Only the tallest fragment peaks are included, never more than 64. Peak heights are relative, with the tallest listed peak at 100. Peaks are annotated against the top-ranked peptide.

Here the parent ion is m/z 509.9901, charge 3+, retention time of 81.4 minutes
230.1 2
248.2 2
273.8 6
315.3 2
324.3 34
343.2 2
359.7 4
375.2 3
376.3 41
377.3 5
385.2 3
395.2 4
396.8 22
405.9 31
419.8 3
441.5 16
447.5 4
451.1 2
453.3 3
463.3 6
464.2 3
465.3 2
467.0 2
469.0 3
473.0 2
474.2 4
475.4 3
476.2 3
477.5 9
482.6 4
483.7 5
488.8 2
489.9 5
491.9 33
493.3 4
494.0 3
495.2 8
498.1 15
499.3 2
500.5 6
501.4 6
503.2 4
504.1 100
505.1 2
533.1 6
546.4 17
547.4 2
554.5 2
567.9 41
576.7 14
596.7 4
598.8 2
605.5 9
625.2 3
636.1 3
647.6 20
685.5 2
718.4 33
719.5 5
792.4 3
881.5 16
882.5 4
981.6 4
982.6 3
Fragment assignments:
315.3	a1
324.3	y3^2
343.2	b1
359.7	b4^2
376.3	y1
377.3	y1 iso1
396.8	y4-H2O^2
405.9	y4^2
441.5	b5^2
491.9	b6^2
504.1	p-H2O^3
546.4	y2
547.4	y2 iso1
567.9	b7-H2O^2
576.7	b7^2
605.5	b3
647.6	y3
718.4	b4
719.5	b4 iso1
881.5	b5
882.5	b5 iso1
Peptide: (+229.16)-IVYLYTK(+42.01)K(+229.16)
Est. probability: 99%
Mods: a TMT 6/10/11-plex tag on the N-terminus, acetylation on K7 and a TMT 6/10/11-plex tag on K8; Monoisotopic mass: 1526.9478 Da; Error: +0.4 ppm; Explained intensity: 73%; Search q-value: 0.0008; From protein: Large ribosomal subunit protein eL34 (RPL34, P49207); Neutral mass: 1526.948 Da

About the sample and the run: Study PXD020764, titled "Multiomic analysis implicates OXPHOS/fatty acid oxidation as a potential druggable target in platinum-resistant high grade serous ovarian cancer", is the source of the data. The sample derives from Homo sapiens. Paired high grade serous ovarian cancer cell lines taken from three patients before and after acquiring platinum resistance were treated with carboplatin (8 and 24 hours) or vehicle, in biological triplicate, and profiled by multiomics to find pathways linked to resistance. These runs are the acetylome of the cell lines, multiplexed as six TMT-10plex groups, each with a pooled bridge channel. Recorded for this sample: material: cells; health: high grade serous ovarian cancer; extract: acetyl-lysine peptide enrichment (acetylome); multiplexed conditions: cell line pairs (platinum-sensitive and resistant), carboplatin 8 h, 24 h or vehicle, plus bridge channel. The proteins were cleaved with trypsin. Instrument and fragmentation method: Orbitrap Fusion, CID. Fragment m/z values are accurate only to about 0.5.